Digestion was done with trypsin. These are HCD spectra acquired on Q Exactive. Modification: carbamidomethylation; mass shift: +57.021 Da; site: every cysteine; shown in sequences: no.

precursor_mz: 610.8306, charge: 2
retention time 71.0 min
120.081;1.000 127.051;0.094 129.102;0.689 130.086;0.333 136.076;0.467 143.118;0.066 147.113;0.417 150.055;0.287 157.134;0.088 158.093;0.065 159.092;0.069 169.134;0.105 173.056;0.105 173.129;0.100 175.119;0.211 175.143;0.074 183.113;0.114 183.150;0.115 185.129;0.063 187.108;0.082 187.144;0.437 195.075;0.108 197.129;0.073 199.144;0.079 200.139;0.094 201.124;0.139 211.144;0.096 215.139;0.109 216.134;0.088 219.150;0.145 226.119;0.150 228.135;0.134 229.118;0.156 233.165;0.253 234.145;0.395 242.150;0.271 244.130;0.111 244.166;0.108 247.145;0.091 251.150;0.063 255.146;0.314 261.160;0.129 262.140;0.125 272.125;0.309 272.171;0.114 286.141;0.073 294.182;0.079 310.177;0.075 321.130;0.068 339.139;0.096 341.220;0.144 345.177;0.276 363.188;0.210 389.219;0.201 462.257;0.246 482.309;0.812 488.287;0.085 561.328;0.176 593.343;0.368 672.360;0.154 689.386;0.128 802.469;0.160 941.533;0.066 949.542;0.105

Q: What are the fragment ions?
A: 147.11 -> y1 +K, 234.15 -> y2 +S, 363.19 -> y3 +E, 462.26 -> y4 +V, 561.33 -> y5 +V, 689.39 -> y6 +Q, 802.47 -> y7 +L, 949.54 -> y8 +F, 173.06 -> b2 +GD, 272.13 -> b3 +V, 129.10 -> y1-H2O, 130.09 -> y1-NH3, 216.13 -> y2-H2O, 345.18 -> y3-H2O, 672.36 -> y6-NH3, 244.13 -> a3, 341.22 -> int(LQV), 389.22 -> int(FLQ), 488.29 -> int(VFLQ), 120.08 -> F immonium

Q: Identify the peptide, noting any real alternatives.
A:
1) GDVFLQVVESK, probability 99%

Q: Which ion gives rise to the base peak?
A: The ion at m/z 120.081 is F immonium, corresponding to the immonium ion of phenylalanine.

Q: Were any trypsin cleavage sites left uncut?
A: No, none.

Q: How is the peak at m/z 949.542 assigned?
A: That's y8 at m/z 949.542, in other words the last 8 residues (FLQVVESK), charge 1+.

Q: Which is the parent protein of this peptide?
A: DNA-binding protein (TDE_0865, Q73PD4), residues 29 to 39.